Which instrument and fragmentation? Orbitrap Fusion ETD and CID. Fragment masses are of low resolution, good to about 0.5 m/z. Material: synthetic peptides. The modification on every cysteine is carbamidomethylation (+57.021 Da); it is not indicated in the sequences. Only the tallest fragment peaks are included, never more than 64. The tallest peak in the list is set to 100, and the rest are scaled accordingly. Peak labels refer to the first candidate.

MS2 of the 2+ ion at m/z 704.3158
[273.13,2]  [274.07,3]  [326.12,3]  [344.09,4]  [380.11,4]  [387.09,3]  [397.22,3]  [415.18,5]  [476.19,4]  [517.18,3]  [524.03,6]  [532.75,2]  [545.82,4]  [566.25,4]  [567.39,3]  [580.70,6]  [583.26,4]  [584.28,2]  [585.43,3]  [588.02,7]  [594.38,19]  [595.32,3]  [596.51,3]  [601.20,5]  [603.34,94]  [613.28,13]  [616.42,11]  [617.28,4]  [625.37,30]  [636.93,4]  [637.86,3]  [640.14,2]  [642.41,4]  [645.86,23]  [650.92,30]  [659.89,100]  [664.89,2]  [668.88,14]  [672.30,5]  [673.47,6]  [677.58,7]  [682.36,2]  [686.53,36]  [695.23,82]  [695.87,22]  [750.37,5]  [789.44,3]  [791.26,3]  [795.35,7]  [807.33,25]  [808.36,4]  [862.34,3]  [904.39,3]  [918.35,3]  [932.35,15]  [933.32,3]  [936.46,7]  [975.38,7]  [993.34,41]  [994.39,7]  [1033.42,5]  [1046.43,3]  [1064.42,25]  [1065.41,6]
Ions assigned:
476.19 → y5
613.28 → y6 +H
750.37 → y7 +H
807.33 → y8 +G
936.46 → y9 +E
993.34 → y10 +G
1064.42 → y11 +A
532.75 → y11^2+
625.37 → y13^2+ +GQ
668.88 → y14^2+ +S
344.09 → b4
415.18 → b5 +A
601.20 → b7 +GE
795.35 → b9 +GH
932.35 → b10 +H
1033.42 → b11 +T
603.34 → b13^2+ +GD
918.35 → y9-H2O
975.38 → y10-H2O
1046.43 → y11-H2O
616.42 → y13-H2O^2+
326.12 → b4-H2O
397.22 → b5-H2O
583.26 → b7-H2O
640.14 → b8-H2O
594.38 → b13-H2O^2+
387.09 → a5
904.39 → a10
659.89 → b14^2+ or y14-H2O^2+
695.23 → precursor-H2O^2+
808.36 → y8 13C
933.32 → b10 13C
994.39 → y10 13C
1065.41 → y11 13C
Call: ASGQAGEGHHTGDLA (0.99)
Molecular formula: C56H86N20O23 | Precursor mass error: -0.3 ppm